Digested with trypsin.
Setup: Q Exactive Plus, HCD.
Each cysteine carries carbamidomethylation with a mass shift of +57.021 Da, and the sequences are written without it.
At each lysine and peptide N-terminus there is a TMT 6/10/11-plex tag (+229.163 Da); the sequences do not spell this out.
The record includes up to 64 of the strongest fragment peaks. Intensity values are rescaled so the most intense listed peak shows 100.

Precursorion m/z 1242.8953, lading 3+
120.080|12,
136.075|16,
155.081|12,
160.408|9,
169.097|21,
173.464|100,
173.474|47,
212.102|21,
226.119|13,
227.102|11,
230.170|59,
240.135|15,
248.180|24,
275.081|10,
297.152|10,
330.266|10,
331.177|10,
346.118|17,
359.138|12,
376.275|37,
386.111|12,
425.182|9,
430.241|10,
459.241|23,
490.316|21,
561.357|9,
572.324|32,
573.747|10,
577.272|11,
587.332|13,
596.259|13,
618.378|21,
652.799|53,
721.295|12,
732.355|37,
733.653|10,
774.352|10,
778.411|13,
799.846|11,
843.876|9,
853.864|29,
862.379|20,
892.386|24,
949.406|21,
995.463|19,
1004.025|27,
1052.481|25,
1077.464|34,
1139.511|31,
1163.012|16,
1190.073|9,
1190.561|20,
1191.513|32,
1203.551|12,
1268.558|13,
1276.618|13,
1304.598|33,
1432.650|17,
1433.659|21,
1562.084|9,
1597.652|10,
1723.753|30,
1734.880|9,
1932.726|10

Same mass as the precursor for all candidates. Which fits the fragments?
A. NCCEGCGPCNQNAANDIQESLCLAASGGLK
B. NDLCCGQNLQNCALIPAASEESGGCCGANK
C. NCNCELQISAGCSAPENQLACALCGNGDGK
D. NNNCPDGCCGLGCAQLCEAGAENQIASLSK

B, NDLCCGQNLQNCALIPAASEESGGCCGANK.

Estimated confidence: 99%
Annotated peaks: 169.097 int. PA, 230.170 tag ion, 240.135 int. PAA, 275.081 int. NC, 346.118 int. CGQ, 376.275 y1, 459.241 b2, 490.316 y2, 561.357 y3, 572.324 b3, 618.378 y4, 732.355 b4, 778.411 y5, 853.864 y15-NH3++, 862.379 y15++, 892.386 b5, 949.406 b6, 995.463 y7, 1052.481 y8, 1077.464 b7, 1139.511 y9, 1191.513 b8, 1203.551 y21-NH3++, 1268.558 y10, 1304.598 b9, 1432.650 b10, 1433.659 b10 isotope, 1723.753 y15